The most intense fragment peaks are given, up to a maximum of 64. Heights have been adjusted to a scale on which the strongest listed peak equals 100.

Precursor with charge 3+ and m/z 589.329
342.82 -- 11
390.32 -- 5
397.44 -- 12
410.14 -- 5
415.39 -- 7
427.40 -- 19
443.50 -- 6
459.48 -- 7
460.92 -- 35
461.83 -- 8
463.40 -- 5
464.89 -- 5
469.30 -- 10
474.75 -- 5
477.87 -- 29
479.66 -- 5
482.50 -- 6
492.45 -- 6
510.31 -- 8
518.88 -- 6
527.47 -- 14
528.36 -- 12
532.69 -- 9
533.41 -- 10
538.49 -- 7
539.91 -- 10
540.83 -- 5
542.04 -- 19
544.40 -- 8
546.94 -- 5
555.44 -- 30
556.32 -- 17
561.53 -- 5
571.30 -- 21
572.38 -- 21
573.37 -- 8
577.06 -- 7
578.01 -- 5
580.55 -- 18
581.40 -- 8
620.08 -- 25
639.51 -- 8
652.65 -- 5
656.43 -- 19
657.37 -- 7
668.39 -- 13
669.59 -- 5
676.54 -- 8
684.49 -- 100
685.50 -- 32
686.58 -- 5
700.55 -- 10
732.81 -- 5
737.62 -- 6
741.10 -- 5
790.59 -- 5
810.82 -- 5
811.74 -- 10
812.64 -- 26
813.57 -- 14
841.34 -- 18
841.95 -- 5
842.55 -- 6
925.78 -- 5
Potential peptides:
- EGVEIQGQLQPVEVIK - 0.99
Modifications: none
Theoretical neutral mass: 1764.9622 Da
Backbone bonds with an ion: 9 of 15
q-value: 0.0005
Observed mass: 1764.965 Da
Order not fixed by the main ion series: E1-G2, P11-K16
Labelled peaks:
  342.82 y6++
  415.39 b4
  463.40 y8++
  477.87 b9++
  510.31 b5-H2O
  527.47 y9++
  542.04 b10++
  555.44 y10++
  620.08 y11++
  656.43 b6
  657.37 b6 iso1
  676.54 y12++
  684.49 y6
  685.50 y6 iso1
  741.10 y13++
  790.59 y14++
  812.64 y7
  813.57 y7 iso1
  841.34 b8
  925.78 y8

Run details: Organisms in this study: Bathymodiolus thermophilus and Bathymodiolus azoricus. The digestion used trypsin. MS2 resolution: low (0.5 m/z tolerance).